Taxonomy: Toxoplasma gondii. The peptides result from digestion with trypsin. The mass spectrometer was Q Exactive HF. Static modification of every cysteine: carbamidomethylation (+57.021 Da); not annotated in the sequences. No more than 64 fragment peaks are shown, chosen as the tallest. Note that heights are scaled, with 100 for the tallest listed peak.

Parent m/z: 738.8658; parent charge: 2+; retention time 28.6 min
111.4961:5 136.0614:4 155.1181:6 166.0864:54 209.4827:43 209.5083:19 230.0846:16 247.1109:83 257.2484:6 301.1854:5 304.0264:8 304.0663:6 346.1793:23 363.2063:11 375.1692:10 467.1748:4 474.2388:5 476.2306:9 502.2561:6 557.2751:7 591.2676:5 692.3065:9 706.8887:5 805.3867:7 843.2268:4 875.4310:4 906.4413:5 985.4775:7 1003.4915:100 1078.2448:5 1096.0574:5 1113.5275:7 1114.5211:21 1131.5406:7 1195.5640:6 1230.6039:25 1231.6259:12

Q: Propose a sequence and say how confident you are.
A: VM(ox)VQPTLTDEEAK [very strong, 99%]

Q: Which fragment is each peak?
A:
247.1109: b2+
346.1793: b3+
375.1692: int M(ox)VQ
474.2388: b4+
476.2306: y4+
502.2561: y9++
557.2751: y10-H2O++
591.2676: y5+
692.3065: y6+
805.3867: y7+
906.4413: y8+
985.4775: y9-H2O+
1003.4915: y9+
1113.5275: b10-NH3+
1114.5211: y10-NH3+
1131.5406: y10+
1230.6039: y11+